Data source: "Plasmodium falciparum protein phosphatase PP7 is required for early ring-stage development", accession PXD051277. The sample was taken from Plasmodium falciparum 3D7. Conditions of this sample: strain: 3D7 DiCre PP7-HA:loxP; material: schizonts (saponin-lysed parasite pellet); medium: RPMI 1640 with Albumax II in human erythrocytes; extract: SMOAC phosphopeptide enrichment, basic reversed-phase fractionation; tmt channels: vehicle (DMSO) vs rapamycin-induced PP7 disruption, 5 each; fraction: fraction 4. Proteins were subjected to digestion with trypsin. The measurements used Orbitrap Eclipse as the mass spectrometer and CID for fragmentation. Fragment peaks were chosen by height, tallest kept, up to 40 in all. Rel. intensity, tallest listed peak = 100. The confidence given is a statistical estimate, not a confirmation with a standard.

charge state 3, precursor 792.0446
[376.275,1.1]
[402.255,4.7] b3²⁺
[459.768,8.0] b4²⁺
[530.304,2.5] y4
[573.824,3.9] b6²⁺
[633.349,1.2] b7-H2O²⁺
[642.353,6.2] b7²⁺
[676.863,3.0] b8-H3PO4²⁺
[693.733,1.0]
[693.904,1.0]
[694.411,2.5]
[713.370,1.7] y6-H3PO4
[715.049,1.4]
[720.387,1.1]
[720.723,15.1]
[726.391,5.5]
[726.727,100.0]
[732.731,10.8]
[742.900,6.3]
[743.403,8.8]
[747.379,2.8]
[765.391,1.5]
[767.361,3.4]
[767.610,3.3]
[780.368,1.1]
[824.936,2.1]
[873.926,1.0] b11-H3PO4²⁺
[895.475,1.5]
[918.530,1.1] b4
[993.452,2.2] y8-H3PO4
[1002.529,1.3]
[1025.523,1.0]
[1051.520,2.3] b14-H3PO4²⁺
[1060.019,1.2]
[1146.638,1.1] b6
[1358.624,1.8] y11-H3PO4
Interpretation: [+229.1629]-TK[+229.1629]DDVEHS[+79.9663]INS[+79.9663]NQIR
Confidence: 0.99
Close rivals: n/a
Chemical formula: C87[13C]8H160N26[15N]2O38P2
Mass error: -0.5 ppm
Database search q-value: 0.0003
Organism: Plasmodium falciparum
Neutral mass: 2373.112 Da
Order not fixed by the main ion series: T1-D3, V5-E6, S8-S11, N12-R15